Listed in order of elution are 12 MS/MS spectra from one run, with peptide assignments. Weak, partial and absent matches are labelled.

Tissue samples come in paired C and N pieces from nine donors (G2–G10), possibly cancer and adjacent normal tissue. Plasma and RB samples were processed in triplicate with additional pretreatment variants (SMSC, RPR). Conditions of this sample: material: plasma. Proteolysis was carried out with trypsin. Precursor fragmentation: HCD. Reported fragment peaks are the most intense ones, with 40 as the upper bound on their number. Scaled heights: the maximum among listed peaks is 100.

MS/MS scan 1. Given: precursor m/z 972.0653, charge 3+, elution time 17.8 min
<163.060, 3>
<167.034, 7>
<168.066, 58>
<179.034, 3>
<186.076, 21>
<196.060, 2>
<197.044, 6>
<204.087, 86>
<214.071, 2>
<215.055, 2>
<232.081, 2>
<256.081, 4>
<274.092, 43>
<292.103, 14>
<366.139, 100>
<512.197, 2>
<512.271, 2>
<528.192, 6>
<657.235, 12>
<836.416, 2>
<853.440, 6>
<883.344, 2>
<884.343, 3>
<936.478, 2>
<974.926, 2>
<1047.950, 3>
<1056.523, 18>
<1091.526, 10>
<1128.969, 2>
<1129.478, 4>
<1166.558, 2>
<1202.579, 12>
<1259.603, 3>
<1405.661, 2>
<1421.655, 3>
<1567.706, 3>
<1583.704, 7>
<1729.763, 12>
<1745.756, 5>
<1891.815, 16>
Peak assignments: none
Peptide candidates: no confident match

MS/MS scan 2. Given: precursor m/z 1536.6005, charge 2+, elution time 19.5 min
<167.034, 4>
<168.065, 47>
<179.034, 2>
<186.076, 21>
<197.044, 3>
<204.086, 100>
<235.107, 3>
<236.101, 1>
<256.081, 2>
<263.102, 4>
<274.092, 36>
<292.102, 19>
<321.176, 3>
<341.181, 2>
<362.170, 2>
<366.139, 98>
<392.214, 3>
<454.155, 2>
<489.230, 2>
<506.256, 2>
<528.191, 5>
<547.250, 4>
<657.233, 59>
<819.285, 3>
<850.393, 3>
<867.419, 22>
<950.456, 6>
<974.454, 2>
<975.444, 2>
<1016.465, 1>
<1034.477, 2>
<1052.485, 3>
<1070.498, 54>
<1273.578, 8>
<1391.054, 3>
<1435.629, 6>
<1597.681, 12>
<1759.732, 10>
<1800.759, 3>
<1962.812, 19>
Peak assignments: y3+ at 321.176, y4+ at 392.214, y5+ at 506.256, b2+ at 263.102, b3+ at 362.170, b5+ at 547.250, y5-NH3+ at 489.230, a2+ at 235.107, HexNAc-2H2O oxonium at 168.065, HexNAc-H2O oxonium at 186.076, HexNAc oxonium at 204.086, NeuAc-H2O oxonium at 274.092, NeuAc oxonium at 292.102, HexHexNAc oxonium at 366.139, Hex2HexNAc oxonium at 528.191, HexHexNAcNeuAc oxonium at 657.233, Y0+ at 867.419, Y1+ at 1070.498, Y2+ at 1273.578, Y3+ at 1435.629, Y4+ at 1597.681, Y5+ at 1759.732
Peptide candidates:
1. DFVN[+2204.7724]ASSK: 0.90
PTMs: an N-glycan of composition HexNAc4Hex5NeuAc2 on N4

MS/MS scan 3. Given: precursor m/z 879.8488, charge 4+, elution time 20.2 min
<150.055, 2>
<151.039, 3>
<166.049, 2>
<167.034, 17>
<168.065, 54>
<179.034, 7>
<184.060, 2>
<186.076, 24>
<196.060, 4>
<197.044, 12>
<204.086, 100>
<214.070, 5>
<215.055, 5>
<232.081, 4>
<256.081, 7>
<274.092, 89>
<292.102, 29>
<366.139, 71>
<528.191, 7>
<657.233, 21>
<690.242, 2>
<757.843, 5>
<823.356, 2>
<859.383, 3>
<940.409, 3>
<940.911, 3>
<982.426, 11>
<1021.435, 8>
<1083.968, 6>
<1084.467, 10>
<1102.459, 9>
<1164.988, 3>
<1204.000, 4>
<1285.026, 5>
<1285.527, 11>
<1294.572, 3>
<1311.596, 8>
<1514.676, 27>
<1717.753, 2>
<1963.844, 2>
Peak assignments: none
Peptide candidates: no confident match

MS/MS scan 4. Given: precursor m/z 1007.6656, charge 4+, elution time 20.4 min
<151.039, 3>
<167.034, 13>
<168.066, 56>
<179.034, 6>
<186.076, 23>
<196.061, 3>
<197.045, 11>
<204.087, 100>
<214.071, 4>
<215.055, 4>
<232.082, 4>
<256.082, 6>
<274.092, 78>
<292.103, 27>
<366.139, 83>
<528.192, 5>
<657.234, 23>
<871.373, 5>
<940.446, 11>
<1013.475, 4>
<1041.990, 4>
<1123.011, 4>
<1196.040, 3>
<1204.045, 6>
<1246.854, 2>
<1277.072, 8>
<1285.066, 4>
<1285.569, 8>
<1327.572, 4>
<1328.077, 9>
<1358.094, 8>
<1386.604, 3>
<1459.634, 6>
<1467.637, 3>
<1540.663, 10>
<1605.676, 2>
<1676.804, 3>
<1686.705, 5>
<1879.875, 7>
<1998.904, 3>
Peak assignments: none
Peptide candidates: no peptide assigned

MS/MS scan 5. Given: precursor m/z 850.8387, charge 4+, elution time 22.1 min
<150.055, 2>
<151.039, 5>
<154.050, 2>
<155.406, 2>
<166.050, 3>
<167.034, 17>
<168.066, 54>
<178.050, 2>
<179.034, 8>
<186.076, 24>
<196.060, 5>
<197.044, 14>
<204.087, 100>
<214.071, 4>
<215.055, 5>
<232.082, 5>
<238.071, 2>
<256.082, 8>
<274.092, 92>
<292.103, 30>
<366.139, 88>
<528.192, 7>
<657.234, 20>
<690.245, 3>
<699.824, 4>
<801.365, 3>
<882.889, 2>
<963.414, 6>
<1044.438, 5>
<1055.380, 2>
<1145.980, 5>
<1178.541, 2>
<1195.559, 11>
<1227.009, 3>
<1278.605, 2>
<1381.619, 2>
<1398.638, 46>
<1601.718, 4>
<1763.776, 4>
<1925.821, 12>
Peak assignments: none
Peptide candidates: no confident match

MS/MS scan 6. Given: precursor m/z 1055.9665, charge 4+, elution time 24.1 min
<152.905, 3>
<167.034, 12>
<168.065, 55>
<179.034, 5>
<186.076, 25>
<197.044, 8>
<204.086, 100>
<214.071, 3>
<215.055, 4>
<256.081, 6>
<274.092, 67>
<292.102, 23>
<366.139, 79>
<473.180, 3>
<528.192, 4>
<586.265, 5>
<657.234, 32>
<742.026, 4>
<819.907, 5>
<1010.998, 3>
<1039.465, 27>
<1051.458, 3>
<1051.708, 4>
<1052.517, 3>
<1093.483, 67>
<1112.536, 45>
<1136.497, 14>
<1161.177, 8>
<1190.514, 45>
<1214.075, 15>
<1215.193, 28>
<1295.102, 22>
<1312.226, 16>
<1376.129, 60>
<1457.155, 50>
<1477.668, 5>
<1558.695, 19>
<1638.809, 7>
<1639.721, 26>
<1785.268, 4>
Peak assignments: none
Peptide candidates: unidentified

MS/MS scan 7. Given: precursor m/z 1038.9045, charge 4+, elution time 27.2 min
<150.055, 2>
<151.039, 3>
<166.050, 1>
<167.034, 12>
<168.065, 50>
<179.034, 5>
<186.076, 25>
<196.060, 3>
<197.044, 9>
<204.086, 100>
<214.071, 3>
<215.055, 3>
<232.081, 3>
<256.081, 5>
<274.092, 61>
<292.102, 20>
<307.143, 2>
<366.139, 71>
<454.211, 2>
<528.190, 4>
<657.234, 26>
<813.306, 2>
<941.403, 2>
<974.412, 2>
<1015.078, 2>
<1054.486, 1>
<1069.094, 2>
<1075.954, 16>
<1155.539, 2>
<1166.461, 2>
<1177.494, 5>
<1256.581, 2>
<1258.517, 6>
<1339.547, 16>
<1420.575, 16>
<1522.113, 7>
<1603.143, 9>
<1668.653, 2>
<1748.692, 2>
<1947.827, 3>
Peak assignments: y2+ at 307.143, y3+ at 454.211, y6+ at 813.306, y7+ at 941.403, y8+ at 1054.486, y9+ at 1155.539, y10+ at 1256.581, HexNAc-2H2O oxonium at 168.065, HexNAc-H2O oxonium at 186.076, HexNAc oxonium at 204.086, NeuAc-H2O oxonium at 274.092, NeuAc oxonium at 292.102, HexHexNAc oxonium at 366.139, Hex2HexNAc oxonium at 528.190, HexHexNAcNeuAc oxonium at 657.234, Y0++ at 974.412, Y1++ at 1075.954, Y2++ at 1177.494, Y3++ at 1258.517, Y4++ at 1339.547, Y5++ at 1420.575, Y0+ at 1947.827
Peptide candidates:
1. C[+57.0215]GN[+2204.7724]C[+57.0215]SLTTLKDEDFC[+57.0215]K: 0.90
PTMs: carbamidomethylation on C1, an N-glycan of composition HexNAc4Hex5NeuAc2 on N3, carbamidomethylation on C4 and carbamidomethylation on C15

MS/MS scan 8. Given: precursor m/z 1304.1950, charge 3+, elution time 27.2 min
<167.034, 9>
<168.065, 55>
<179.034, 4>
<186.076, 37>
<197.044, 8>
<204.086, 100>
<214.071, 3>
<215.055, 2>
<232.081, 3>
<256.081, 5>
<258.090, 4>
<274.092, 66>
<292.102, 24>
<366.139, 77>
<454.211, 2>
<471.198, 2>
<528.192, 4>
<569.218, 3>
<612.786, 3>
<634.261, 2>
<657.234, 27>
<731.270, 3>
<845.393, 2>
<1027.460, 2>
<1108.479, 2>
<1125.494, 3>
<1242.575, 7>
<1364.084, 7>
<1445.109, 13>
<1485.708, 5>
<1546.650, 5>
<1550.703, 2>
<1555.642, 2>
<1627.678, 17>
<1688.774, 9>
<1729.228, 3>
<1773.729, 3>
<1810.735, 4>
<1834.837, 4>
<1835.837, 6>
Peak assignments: none
Peptide candidates: unidentified

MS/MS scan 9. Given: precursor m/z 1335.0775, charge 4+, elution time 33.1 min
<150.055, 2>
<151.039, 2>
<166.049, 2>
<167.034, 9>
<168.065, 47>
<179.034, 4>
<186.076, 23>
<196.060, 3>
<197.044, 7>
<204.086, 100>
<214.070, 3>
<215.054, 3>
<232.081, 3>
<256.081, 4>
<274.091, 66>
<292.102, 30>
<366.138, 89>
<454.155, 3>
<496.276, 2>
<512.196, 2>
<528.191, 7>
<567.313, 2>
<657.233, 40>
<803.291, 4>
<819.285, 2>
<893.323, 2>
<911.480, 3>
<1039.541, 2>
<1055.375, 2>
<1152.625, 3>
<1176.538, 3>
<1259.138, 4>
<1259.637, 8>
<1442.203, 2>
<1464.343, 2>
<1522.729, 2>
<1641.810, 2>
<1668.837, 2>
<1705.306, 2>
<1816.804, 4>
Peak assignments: y4+ at 496.276, y5+ at 567.313, y9+ at 911.480, y10+ at 1039.541, y11+ at 1152.625, HexNAc-2H2O oxonium at 168.065, HexNAc-H2O oxonium at 186.076, HexNAc oxonium at 204.086, NeuAc-H2O oxonium at 274.091, NeuAc oxonium at 292.102, HexHexNAc oxonium at 366.138, Hex2HexNAc oxonium at 528.191, HexHexNAcNeuAc oxonium at 657.233, Y1++ at 1259.138, Y4++ at 1522.729, Y1++ M+1 at 1259.637
Peptide candidates:
1. VTQVYAENGTVLQGSTVASVYK plus an N-glycan near 3023 Da; its composition is open: 0.90

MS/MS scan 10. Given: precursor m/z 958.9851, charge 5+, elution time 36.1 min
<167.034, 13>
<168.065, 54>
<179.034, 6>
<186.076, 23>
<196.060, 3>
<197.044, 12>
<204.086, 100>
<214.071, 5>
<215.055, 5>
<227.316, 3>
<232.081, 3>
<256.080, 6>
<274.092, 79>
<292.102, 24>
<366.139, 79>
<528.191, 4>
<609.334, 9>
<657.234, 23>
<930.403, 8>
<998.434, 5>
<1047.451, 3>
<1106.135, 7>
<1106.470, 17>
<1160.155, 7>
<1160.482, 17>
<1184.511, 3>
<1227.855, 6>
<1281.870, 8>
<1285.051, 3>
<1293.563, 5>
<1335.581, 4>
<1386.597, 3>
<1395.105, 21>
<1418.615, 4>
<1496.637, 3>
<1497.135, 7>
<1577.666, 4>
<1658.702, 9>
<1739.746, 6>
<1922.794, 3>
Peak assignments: y5+ at 609.334, y8+ at 1047.451, y9+ at 1184.511, y11+ at 1418.615, HexNAc-2H2O oxonium at 168.065, HexNAc-H2O oxonium at 186.076, HexNAc oxonium at 204.086, NeuAc-H2O oxonium at 274.092, NeuAc oxonium at 292.102, HexHexNAc oxonium at 366.139, Hex2HexNAc oxonium at 528.191, HexHexNAcNeuAc oxonium at 657.234, Y1+++ at 930.403, Y4+++ at 1106.135, Y5+++ at 1160.155, Y0++ at 1293.563, Y1++ at 1395.105, Y2++ at 1496.637, Y3++ at 1577.666, Y4++ at 1658.702, Y5++ at 1739.746, Y4+++ M+1 at 1106.470, Y5+++ M+1 at 1160.482, Y2++ M+1 at 1497.135
Peptide candidates:
1. SPYYN[+2204.7724]VSDEISFHC[+57.0215]YDGYTLR: 0.90
PTMs: an N-glycan of composition HexNAc4Hex5NeuAc2 on N5 and carbamidomethylation on C14

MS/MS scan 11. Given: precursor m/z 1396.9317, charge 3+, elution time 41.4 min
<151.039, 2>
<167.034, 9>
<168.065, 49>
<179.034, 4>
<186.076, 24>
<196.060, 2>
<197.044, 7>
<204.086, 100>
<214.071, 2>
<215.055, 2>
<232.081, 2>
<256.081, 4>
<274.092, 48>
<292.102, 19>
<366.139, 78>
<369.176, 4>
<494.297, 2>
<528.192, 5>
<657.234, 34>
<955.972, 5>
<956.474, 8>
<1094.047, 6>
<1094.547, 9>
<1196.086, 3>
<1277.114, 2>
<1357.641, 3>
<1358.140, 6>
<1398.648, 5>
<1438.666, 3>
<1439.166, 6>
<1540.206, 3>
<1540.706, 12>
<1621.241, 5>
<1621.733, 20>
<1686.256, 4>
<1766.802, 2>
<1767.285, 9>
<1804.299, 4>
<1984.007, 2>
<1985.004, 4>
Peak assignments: none
Peptide candidates: no reliable match

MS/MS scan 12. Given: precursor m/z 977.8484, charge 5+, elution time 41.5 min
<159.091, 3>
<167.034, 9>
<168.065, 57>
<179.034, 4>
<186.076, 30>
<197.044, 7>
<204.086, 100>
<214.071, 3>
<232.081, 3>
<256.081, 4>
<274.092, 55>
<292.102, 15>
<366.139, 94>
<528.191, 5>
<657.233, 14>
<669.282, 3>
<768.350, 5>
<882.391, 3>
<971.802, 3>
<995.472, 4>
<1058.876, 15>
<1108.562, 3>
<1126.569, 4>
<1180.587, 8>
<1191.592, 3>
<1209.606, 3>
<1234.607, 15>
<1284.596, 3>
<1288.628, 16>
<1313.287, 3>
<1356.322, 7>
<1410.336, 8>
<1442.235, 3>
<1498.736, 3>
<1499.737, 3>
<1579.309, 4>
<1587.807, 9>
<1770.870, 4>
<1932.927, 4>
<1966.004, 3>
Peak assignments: b6+ at 669.282, b7+ at 768.350, b8+ at 882.391, b9+ at 995.472, b10+ at 1108.562, b11+ at 1209.606, y9-H2O+ at 1180.587, b11-H2O+ at 1191.592, HexNAc-2H2O oxonium at 168.065, HexNAc-H2O oxonium at 186.076, HexNAc oxonium at 204.086, NeuAc-H2O oxonium at 274.092, NeuAc oxonium at 292.102, HexHexNAc oxonium at 366.139, Hex2HexNAc oxonium at 528.191, HexHexNAcNeuAc oxonium at 657.233, Y1+++ at 1058.876, Y2+++ at 1126.569, Y4+++ at 1234.607, Y1++ at 1587.807
Peptide candidates:
1. ESVTDHVNLITPLEKPLQN[+1913.6770]FTLC[+57.0215]FR: 0.90
PTMs: an N-glycan of composition HexNAc4Hex5NeuAc1 on N19 and carbamidomethylation on C23